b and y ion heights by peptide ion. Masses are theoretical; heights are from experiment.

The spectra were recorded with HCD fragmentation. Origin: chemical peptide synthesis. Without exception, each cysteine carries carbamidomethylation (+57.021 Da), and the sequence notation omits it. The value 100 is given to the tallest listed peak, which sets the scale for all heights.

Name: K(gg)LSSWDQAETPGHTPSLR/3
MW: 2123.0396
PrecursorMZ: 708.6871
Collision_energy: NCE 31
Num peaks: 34
175.119 9 y1+
355.701 9 y6++
356.229 25 b2+
416.203 4 b6++
432.738 43 y8++
443.261 15 b3+
472.288 36 y4+
480.233 8 b7++
483.262 21 y9++
515.751 5 b8++
530.293 3 b4+
573.336 28 y5+
583.302 6 y11++
647.331 11 y12++
704.844 16 y13++
710.394 7 y6+
716.373 7 b5+
767.416 13 y7+
776.363 5 b13++
797.884 11 y14++
831.400 7 b6+
841.400 15 y15++
864.469 100 y8+
884.916 57 y16++
941.458 7 y17++
959.458 7 b7+
965.516 30 y9+
1030.495 6 b8+
1094.559 18 y10+
1159.538 6 b9+
1165.596 10 y11+
1260.585 6 b10+
1293.655 5 y12+
1408.682 3 y13+

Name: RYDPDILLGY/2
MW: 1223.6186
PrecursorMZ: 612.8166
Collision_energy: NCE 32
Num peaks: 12
182.081 42 y1+
239.103 41 y2+
324.143 2 b5++
352.187 8 y3+
380.685 3 b6++
435.199 36 b3+
437.227 3 b7++
647.278 56 b5+
760.362 89 b6+
873.446 100 b7+
986.531 26 b8+
1043.552 16 b9+

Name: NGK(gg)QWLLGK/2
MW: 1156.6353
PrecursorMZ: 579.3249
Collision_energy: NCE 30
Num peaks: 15
147.113 22 y1+
172.072 4 b2+
204.134 100 y2+
317.218 68 y3+
414.210 31 b3+
430.302 31 y4+
493.793 19 y7++
522.303 51 y8++
616.382 40 y5+
744.440 59 y6+
841.432 14 b6+
954.516 13 b7+
986.578 8 y7+
1011.537 6 b8+
1043.600 9 y8+

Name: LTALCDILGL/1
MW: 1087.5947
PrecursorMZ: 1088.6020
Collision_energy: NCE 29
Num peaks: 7
286.176 17 b3+
399.260 25 b4+
559.291 7 b5+
674.318 100 b6+
787.402 57 b7+
900.486 11 b8+
957.507 13 b9+

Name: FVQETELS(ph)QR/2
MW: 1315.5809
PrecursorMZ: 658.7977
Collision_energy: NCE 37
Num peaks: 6
175.119 100 y1+
247.144 69 b2+
303.178 63 y2+
375.203 33 b3+
470.176 28 y3+
813.350 24 y6+

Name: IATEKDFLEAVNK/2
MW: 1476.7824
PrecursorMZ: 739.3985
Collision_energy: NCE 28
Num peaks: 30
147.113 21 y1+
185.128 38 b2+
261.156 99 y2+
286.176 16 b3+
360.224 24 y3+
415.219 11 b4+
431.261 37 y4+
524.271 10 b9++
532.293 22 y9++
543.314 8 b5+
559.790 11 b10++
560.304 25 y5+
596.814 11 y10++
609.324 2 b11++
647.338 100 y11++
658.341 19 b6+
673.388 17 y6+
682.856 77 y12++
805.409 17 b7+
820.456 26 y7+
918.493 19 b8+
935.483 62 y8+
1047.536 22 b9+
1063.578 41 y9+
1118.573 29 b10+
1192.621 20 y10+
1217.641 26 b11+
1293.668 27 y11+
1331.684 7 b12+
1364.706 6 y12+

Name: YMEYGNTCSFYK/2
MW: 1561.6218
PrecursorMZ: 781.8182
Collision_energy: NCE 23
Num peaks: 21
147.113 13 y1+
295.111 66 b2+
310.176 14 y2+
424.154 67 b3+
457.245 8 y3+
544.277 10 y4+
570.245 4 y9++
587.217 10 b4+
634.766 15 y10++
644.238 4 b5+
700.286 13 y11++
704.307 12 y5+
758.281 2 b6+
805.355 23 y6+
859.329 3 b7+
919.398 21 y7+
976.419 79 y8+
1139.483 85 y9+
1253.460 3 b10+
1268.525 100 y10+
1399.566 10 y11+

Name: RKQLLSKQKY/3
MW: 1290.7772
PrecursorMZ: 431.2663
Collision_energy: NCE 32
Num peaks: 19
182.081 100 y1+
207.135 15 b3++
263.677 25 b4++
285.203 27 b2+
310.176 34 y2+
327.184 10 y5++
413.262 45 b3+
427.782 18 b7++
438.235 18 y3+
491.811 42 b8++
526.346 74 b4+
555.859 16 b9++
566.330 13 y4+
639.430 20 b5+
653.362 56 y5+
726.462 16 b6+
766.446 19 y6+
854.557 30 b7+
982.616 13 b8+